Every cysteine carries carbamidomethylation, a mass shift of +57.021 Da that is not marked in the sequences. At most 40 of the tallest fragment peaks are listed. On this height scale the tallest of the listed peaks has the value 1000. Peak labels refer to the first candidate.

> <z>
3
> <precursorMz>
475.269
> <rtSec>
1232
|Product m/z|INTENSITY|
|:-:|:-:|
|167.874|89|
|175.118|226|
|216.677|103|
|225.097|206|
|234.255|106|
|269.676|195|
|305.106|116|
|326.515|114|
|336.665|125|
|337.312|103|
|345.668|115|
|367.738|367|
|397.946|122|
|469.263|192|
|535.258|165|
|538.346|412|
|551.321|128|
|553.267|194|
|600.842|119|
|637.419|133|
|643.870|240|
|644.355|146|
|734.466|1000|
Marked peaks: 175.118 is y1, 225.097 is b2, 269.676 is y4^2, 336.665 is b7-H2O^2, 345.668 is b7^2, 367.738 is y6^2, 469.263 is precursor-H2O^3, 535.258 is b6-H2O, 538.346 is y4, 553.267 is b6, 637.419 is y5, 643.870 is y12^2, 734.466 is y6
Shortlist:
1. HSVGATHPVHLIR: 0.99
Modified residues: none | Calculated mass: 1422.7844 Da | Intensity explained: 76% | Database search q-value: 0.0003 | Residues whose order the peaks leave open: V3-T6, H10-I12

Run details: organism=Arabidopsis thaliana. Proteins were cut into peptides with trypsin.